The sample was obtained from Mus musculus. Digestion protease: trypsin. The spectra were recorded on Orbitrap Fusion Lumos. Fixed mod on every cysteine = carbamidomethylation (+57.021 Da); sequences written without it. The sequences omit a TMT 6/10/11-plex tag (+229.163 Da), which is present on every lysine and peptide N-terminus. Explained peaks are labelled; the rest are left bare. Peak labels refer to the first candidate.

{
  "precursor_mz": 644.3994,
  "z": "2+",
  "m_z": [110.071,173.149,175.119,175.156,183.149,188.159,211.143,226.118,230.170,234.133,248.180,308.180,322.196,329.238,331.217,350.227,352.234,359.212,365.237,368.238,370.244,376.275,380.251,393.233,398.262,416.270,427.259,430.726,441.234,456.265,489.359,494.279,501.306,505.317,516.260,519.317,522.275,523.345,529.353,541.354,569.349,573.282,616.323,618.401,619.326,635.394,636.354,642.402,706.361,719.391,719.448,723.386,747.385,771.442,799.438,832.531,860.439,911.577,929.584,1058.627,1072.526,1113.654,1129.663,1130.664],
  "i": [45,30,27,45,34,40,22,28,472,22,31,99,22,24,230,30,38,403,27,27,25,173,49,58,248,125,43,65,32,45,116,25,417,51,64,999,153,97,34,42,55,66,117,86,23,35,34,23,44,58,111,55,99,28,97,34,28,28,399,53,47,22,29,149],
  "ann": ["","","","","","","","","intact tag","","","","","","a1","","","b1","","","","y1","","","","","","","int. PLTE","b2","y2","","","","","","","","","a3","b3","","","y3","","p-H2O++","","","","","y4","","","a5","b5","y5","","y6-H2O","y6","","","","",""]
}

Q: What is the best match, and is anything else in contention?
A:
- EPLTELK [98%]

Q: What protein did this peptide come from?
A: Microtubule-actin cross-linking factor 1, isoforms 6/7 (Macf1, Q69ZZ9), residues 2114 to 2120.

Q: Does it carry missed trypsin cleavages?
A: No missed sites.

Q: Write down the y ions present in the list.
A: y1, y2, y3, y4, y5 and y6.